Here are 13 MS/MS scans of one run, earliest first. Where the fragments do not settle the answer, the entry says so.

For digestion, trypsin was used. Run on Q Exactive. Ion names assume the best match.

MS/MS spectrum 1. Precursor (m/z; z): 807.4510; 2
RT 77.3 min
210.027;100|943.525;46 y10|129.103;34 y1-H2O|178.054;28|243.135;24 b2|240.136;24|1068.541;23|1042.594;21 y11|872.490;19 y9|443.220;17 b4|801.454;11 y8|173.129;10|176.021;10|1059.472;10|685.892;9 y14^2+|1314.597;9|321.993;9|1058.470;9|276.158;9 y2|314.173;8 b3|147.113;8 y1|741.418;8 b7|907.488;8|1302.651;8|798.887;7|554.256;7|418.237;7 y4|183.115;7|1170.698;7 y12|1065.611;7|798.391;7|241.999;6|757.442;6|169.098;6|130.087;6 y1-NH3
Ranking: {"IEAEKVAAAQALAAEK with an M+1 precursor": "98%"}
Matched intensity: 44%
Observed mass: 1612.887 Da (M+1 peak)

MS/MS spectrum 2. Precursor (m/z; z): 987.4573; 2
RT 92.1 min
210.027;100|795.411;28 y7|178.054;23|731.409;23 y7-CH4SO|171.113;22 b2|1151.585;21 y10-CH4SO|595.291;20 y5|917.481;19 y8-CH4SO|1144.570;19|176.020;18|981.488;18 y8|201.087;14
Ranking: {"VAEASDNAAYWSIATTM[Oxidation]R with an M+1 precursor": "60%"}
Observed mass: 1972.900 Da (M+1 peak)

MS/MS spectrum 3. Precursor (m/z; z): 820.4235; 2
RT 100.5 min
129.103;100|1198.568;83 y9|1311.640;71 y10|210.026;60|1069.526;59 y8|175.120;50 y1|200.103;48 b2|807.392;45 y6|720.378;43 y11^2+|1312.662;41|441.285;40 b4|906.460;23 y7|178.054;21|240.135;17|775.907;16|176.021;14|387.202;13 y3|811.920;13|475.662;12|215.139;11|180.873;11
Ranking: {"AQKLEYVIC[Carbamidomethyl]FPDR with an M+1 precursor": "99%"}
Matched intensity: 60%
Observed mass: 1638.832 Da (M+1 peak)

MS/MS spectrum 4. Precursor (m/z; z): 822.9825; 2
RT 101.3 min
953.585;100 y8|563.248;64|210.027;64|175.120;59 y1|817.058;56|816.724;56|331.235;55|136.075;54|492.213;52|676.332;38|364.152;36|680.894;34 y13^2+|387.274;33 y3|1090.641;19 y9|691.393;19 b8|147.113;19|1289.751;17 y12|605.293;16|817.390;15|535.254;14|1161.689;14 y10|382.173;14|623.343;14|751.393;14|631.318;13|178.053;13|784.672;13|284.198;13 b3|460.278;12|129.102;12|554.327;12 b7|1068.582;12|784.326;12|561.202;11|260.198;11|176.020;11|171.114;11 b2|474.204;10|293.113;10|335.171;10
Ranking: {"VALAGAAHPQILDVIR with an M+1 precursor": "99%"}
Matched intensity: 31%
Observed mass: 1643.950 Da (M+1 peak)

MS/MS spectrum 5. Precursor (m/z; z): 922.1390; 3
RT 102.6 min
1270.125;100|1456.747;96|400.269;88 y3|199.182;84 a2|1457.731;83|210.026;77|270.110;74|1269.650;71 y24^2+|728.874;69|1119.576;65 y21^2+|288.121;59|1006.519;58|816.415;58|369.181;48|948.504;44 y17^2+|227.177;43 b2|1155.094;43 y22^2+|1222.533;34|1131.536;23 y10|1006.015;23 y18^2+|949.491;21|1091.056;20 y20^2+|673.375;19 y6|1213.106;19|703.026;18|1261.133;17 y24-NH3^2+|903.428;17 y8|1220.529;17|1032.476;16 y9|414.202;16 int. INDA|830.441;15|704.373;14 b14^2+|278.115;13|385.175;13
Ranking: {"LINDAGGIN[Deamidated]GRPVEIIVEDDGTDPKR": "90%"}
Matched intensity: 41%
Observed mass: 2763.395 Da

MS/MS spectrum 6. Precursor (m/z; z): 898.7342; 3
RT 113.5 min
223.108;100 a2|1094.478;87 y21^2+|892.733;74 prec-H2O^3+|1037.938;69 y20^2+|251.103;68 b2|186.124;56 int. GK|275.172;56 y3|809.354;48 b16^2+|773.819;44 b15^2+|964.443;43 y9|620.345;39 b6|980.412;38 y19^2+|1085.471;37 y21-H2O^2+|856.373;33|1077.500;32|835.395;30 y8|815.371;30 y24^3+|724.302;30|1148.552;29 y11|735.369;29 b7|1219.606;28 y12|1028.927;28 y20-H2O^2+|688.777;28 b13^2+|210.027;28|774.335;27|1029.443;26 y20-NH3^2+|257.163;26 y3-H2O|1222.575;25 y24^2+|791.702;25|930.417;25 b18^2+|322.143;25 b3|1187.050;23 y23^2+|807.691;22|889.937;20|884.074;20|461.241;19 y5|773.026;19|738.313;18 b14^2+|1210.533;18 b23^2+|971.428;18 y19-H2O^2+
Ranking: {"SYAGKIDGDSESQVAAIETC[Carbamidomethyl]IADGAK with a calcium ion in place of two protons (+37.947 Da) (unlocalised)": "90%"}
Observed mass: 2693.181 Da

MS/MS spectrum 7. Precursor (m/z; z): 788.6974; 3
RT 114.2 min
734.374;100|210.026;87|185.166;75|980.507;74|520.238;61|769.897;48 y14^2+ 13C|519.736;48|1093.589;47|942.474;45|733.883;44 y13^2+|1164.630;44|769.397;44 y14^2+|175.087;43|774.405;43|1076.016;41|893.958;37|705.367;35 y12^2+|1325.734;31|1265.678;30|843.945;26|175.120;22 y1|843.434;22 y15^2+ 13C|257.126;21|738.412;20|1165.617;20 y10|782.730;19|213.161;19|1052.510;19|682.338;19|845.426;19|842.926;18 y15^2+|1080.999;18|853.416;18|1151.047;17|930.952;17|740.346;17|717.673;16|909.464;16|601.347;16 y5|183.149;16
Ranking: {"EM[Oxidation]DWTFAGPFGTYDKGQLQR with an M+1 precursor": "85%"}
Matched intensity: 20%
Observed mass: 2363.070 Da (M+1 peak)

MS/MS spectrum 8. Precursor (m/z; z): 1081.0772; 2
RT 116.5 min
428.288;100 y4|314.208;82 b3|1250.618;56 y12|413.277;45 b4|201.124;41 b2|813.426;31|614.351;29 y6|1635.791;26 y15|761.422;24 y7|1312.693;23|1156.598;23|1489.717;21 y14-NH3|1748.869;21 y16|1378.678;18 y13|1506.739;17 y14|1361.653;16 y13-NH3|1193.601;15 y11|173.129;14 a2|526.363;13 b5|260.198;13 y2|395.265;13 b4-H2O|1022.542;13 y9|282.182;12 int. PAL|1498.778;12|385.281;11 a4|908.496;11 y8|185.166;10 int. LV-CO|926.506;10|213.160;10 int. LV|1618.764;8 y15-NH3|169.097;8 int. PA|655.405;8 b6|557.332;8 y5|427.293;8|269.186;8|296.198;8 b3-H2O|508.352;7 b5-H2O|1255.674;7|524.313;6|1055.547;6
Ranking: {"SLLVLEQQGGNNFFGEPALK": "90%"}
Matched intensity: 83%
Observed mass: 2160.140 Da

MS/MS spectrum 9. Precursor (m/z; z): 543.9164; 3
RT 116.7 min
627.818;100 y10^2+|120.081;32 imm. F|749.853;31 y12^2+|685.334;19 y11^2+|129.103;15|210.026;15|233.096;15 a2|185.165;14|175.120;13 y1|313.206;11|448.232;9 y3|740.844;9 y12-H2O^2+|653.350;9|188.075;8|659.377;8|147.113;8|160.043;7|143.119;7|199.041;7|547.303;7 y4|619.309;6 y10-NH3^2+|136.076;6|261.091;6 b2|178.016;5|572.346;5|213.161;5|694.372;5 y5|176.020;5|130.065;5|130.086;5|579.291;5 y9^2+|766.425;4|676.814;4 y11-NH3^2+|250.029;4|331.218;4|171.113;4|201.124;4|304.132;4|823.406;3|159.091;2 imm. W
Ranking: {"MEDPLAQEFVSWR with a sodium ion in place of a proton (+21.982 Da) (unlocalised)": "90%"}
Observed mass: 1628.727 Da

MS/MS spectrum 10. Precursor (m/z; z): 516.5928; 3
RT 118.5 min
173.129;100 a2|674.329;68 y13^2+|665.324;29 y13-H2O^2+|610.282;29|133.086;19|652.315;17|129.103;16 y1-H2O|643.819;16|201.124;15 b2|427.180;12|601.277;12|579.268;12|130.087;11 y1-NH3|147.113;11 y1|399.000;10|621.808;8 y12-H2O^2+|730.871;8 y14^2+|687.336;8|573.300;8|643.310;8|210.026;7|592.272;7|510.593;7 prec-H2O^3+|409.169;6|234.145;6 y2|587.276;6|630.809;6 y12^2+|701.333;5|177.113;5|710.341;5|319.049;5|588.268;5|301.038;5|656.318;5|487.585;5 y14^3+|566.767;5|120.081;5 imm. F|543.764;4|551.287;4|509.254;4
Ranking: {"SLSDTIFGGALTLSK, carrying a calcium ion in place of two protons (+37.947 Da) at an undetermined site": "40%"}
Observed mass: 1546.757 Da

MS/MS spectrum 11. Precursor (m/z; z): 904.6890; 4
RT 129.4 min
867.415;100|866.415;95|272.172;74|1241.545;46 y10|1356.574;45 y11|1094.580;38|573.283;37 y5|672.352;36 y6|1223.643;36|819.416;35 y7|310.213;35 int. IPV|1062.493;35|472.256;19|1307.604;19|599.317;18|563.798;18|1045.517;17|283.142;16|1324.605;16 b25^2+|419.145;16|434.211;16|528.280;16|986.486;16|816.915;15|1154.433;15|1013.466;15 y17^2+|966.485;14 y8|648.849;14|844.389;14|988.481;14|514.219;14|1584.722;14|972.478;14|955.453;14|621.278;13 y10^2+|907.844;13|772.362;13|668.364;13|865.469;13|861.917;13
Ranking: {"GIPVLVDGSQSAVHMPVDVQDLDC[Carbamidomethyl]DFFVMTGHK with an M+2 precursor": "90%"}
Matched intensity: 28%
Observed mass: 3614.727 Da (M+2 peak)

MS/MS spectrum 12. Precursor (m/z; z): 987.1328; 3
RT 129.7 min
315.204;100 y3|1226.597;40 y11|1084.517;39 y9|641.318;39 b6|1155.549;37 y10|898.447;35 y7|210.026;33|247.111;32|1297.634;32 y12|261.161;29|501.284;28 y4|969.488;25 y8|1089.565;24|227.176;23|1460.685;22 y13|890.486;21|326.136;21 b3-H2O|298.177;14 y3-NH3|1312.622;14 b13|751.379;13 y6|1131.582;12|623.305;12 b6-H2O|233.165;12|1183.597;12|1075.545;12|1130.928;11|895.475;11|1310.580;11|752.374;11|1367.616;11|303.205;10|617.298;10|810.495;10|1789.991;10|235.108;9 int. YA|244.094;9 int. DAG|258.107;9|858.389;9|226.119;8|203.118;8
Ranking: {"EVDPVTPVMTDAGWYAAADAFSYWPAK with an M+1 precursor": "90%"}
Matched intensity: 59%
Observed mass: 2958.377 Da (M+1 peak)

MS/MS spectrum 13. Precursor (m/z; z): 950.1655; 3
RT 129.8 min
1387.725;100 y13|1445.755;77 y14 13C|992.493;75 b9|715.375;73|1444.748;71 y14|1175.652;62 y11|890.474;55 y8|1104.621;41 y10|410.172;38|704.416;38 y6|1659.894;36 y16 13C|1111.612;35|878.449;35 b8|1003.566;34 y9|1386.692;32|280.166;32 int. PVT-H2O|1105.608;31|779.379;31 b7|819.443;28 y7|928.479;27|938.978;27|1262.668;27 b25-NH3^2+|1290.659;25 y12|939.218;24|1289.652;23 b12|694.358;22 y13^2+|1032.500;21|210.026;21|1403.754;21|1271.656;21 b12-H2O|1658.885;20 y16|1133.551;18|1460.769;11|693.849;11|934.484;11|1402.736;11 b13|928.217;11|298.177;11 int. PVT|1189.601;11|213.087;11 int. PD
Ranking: {"KFESGMVVNPVTIGPDATLADALTLMR with an M+2 precursor": "99%"}
Matched intensity: 68%
Observed mass: 2847.475 Da (M+2 peak)